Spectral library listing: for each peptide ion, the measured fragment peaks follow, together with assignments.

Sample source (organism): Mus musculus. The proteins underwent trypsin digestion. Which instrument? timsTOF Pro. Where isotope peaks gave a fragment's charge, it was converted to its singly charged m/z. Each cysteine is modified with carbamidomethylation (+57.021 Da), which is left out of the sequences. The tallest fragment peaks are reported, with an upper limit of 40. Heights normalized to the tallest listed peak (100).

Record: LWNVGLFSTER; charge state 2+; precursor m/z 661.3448
272.171 4 a2
284.100 2
287.130 1 y2-NH3
301.171 3
359.168 2
386.938 1
414.211 5 b3
415.201 3
485.287 2
492.238 4 y4
525.280 2
579.320 3
622.283 3 y5-NH3
639.306 5 y5
639.846 2
641.337 2
651.308 4
652.838 2 precursor-NH3++
672.381 3
752.396 2 y6
753.400 2
754.389 1
791.404 2 y7-H2O
808.440 3
809.411 38 y7
821.410 3
907.493 6
908.484 16 y8
910.507 2
915.504 3
988.477 2
1003.539 5
1006.501 2
1022.524 27 y9
1045.504 1
1120.595 2
1171.602 1
1208.593 2 y10
1209.615 2
1322.689 100
Confidence: 0.99

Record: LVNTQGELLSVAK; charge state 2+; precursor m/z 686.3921
302.081 28
338.245 35
341.213 34
383.201 29
399.224 34
404.248 33 y4
442.223 33
442.289 34
452.166 29
486.201 35
501.222 32
507.212 28
514.268 37
515.259 33
517.332 94 y5
552.226 37
560.258 28
563.294 58
574.300 27
608.283 34
610.265 33
640.355 32
663.844 37
668.331 33
683.358 27
760.467 41
761.485 36
762.410 39
766.841 30
782.351 28
815.206 32
816.480 100 y8
817.496 40
875.438 30
903.421 49
944.546 56 y9
971.505 40
1016.497 58
1045.587 93 y10
1159.620 84 y11
Confidence: 0.99

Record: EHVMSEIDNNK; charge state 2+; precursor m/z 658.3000
267.104 55 b2
302.100 19
313.151 20
320.104 19
349.160 17
366.172 58 b3
370.203 16
438.162 36
458.185 28
490.229 25 y4
515.744 19
559.288 20
567.242 16
604.257 27
609.288 64
609.801 39
631.722 20
682.339 21
714.339 33 y6-H2O
732.344 32 y6
757.190 22
764.995 21
802.344 27 y7-NH3
819.376 49 y7
906.406 25
917.355 22
950.425 62 y8
951.417 100
952.434 19
1051.521 38
1055.443 23 b9
1064.497 17
1065.487 20
1120.535 26
1181.512 22
1271.567 21
1296.550 40
1299.573 45
1314.653 40
1879.965 22
Confidence: 0.99

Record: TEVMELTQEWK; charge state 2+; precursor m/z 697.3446
228.094 7
231.097 21 b2
258.106 9 int(QE)
261.087 15
286.101 9
301.127 7
330.163 23 b3
333.187 12 y2
374.171 7 int(MEL)
420.733 9
444.219 14 y3-H2O
466.701 10
495.725 9
525.749 11
538.226 8
548.208 8
564.252 8
572.239 15 b5-H2O
572.765 7
624.228 7
632.802 10
634.268 9
652.307 14
666.783 20
667.185 10
689.308 14
691.340 55 y5
706.328 14
732.300 8
748.338 8
773.334 11
775.362 8
788.375 8
804.426 52 y6
863.338 9
933.468 60 y7
959.041 10
1064.509 68 y8
1163.574 31 y9
1395.638 100
Confidence: 0.90